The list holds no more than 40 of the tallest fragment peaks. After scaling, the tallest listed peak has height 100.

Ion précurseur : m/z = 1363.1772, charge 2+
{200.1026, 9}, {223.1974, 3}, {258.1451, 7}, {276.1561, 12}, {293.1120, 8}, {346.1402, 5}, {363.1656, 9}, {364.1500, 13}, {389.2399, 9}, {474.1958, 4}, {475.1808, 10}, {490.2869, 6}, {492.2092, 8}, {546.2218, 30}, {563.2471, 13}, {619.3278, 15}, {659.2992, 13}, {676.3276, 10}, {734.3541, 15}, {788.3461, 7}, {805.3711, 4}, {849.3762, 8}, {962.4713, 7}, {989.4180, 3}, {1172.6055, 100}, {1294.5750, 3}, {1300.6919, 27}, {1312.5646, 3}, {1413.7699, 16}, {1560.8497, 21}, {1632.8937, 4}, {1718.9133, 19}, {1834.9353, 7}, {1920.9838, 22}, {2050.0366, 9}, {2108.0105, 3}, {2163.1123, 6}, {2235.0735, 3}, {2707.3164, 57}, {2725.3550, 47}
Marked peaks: y2 276.1561, y3 389.2399, y4 490.2869, y5 619.3278, y6 734.3541, y7 849.3762, y8 962.4713, y10 1172.6055, y11 1300.6919, y12 1413.7699, y13 1560.8497, y15 1718.9133, y17 1920.9838, y18 2050.0366, y19 2163.1123, b2 200.1026, b3 363.1656, b4 492.2092, b5 563.2471, b6 676.3276, b7 805.3711, b12 1312.5646, y2-H2O 258.1451, b3-NH3 346.1402, b4-H2O 474.1958, b4-NH3 475.1808, b5-NH3 546.2218, b6-NH3 659.2992, b7-NH3 788.3461, b9-H2O 989.4180, b12-H2O 1294.5750, prec 2725.3550, internal YE 293.1120, internal AYE 364.1500
Top candidate: QAYEALESDSAFLKPILDDETIEK
Estimated confidence: 99%
Elemental formula: C121H189N27O44 | Mass error: +0.6 ppm | Intensity explained: 86% | Protein's organism: Nitrososphaera viennensis | Neutral mass: 2724.340 Da | Residues the ladder does not order: Q1-A2, S8-D9, S10-A11, P15-I16, E23-K24

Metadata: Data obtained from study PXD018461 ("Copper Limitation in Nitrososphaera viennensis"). Organism of origin: Nitrososphaera viennensis EN76. Sample conditions: strain: EN76; material: cells; treatment: copper limitation (TETA chelator); time: 13 days; extract: TRIzol protein extract. Enzyme used for proteolysis: trypsin. Instrument | Q Exactive Plus. Fragments with a clear isotope pattern were recalculated as singly charged ions.